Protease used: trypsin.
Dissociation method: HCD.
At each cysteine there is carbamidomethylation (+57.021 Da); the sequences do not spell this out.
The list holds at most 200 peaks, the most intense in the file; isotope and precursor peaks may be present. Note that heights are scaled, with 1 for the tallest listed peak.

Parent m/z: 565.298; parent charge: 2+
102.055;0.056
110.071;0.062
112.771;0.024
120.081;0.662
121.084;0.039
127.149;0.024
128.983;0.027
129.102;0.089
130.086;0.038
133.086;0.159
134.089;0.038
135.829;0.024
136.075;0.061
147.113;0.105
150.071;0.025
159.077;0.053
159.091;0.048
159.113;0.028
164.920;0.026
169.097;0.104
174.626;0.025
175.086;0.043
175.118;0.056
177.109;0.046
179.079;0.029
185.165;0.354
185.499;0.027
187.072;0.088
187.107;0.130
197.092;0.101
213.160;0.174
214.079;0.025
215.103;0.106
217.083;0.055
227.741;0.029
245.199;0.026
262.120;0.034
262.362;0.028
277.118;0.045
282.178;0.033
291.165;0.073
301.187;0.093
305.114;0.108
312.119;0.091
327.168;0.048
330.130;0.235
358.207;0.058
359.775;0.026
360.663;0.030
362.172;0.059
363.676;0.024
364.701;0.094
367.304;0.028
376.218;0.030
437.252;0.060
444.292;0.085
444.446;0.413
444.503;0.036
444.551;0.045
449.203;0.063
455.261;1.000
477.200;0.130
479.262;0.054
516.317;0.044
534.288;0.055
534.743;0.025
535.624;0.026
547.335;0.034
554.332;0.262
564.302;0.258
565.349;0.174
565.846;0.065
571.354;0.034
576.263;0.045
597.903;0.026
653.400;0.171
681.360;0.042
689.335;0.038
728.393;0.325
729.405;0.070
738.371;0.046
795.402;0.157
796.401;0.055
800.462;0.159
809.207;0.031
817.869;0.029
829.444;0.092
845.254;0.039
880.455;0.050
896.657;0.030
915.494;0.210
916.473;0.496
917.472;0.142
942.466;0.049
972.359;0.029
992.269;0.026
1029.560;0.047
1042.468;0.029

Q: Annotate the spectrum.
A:
147.11 → y1
301.19 → y3
358.21 → y4
455.26 → y5
554.33 → y6
653.40 → y7
800.46 → y8
915.49 → y9
215.10 → b2
330.13 → b3
477.20 → b4
576.26 → b5
129.10 → y1-H2O
130.09 → y1-NH3
197.09 → b2-H2O
312.12 → b3-H2O
187.11 → a2
449.20 → a4
217.08 → internal TD
362.17 → internal DFV
120.08 → imm F
121.08 → imm F isotope

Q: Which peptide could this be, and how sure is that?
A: {"[Acetyl]-ATDFVVPGPGK": 0.99}

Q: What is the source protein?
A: Isocitrate dehydrogenase [NADP] cytoplasmic (IDH1, O75874), residues 141 to 151.

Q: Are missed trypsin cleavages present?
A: There are none.

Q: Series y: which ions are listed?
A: y1, y3, y4, y5, y6, y7, y8 and y9.

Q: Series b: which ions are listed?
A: b2, b3, b4 and b5.